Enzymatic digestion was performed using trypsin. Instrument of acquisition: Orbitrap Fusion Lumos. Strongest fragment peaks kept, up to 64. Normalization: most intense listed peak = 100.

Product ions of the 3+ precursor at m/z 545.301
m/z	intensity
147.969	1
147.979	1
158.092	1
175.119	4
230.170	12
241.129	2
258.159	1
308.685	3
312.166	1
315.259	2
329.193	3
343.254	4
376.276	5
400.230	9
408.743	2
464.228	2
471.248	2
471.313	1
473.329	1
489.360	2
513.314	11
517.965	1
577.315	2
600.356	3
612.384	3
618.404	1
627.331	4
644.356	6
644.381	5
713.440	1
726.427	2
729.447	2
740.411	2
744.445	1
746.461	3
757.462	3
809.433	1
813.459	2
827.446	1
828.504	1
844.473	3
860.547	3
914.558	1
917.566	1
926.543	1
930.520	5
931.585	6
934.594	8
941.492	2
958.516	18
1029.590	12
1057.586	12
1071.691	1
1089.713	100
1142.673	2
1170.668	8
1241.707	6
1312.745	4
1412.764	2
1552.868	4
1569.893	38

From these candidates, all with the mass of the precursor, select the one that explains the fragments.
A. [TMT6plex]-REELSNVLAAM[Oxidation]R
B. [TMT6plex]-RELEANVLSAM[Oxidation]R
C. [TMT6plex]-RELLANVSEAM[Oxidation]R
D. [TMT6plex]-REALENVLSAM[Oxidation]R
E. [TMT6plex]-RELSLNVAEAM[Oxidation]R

[TMT6plex]-REELSNVLAAM[Oxidation]R, labeled A.

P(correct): 99%
Interpreted peaks: b6 = 958.516, a7 = 1029.590, cleaved tag = 230.170, b7 = 1057.586, y5-64 = 513.314, y4-64 = 400.230, b8 = 1170.668, b9 = 1241.707, b3 = 644.356, a6 = 930.520, b3-17 = 627.331, y1 = 175.119, b10 = 1312.745, y3-64 = 329.193, b5 = 844.473, y6-64 = 612.384, y4 = 464.228, b6-17 = 941.492, a8 = 1142.673, y5 = 577.315, b4-17 = 740.411, y7-64 = 726.427, b6-17(2+) = 471.248, y8-64 = 813.459, b2(2+) = 258.159, y9-64 = 926.543, b5-17 = 827.446, y1-17 = 158.092